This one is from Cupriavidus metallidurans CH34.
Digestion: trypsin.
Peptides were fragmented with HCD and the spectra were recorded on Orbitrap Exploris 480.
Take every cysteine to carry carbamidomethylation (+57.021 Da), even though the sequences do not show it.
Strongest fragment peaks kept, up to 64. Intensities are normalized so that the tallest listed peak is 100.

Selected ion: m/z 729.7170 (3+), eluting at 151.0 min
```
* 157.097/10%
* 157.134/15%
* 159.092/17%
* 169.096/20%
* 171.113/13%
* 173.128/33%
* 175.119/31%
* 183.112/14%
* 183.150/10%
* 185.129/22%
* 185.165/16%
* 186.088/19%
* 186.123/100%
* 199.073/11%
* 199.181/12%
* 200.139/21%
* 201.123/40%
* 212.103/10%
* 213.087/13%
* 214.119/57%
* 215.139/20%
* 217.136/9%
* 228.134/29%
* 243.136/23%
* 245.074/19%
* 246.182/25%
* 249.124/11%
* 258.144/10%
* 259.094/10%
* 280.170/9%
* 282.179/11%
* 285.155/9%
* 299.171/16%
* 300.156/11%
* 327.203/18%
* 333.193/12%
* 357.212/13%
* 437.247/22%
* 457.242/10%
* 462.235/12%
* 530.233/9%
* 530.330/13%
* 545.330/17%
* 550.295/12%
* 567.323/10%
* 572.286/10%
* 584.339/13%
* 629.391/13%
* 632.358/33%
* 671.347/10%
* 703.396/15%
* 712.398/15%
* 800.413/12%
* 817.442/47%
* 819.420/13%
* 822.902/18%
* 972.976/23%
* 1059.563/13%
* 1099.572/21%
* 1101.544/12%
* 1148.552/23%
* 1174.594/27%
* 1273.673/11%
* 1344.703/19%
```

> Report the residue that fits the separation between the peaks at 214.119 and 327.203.
Observed difference: 113.084. Matching residue: leucine or isoleucine (L/I). Residue mass: 113.084.

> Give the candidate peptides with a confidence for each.
NVLSGIQMAVDEINASGLEVK [99%]

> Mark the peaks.
186.12: a2, 214.12: b2, 246.18: y2, 258.14: int LSG, 299.17: int GIQ, 300.16: int GLE, 327.20: b3, 357.21: y3-H2O, 545.33: y5, 584.34: b6, 632.36: y6, 703.40: y7, 712.40: b7, 800.41: y8-NH3, 817.44: y8, 1059.56: y10, 1174.59: y11, 1273.67: y12, 1344.70: y13

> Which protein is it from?
ABC-type branched-chain amino acid transport systems, livK-like periplasmic component (Rmet_3976, Q1LG82), residues 50 to 70.

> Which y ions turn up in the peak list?
y2, y5, y6, y7, y8, y10, y11, y12 and y13.

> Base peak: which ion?
You are looking at a2 at m/z 186.123, which corresponds to the first 2 residues (NV), charge 1+, minus CO.

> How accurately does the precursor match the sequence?
Theoretical m/z 729.7157; mass error +1.8 ppm.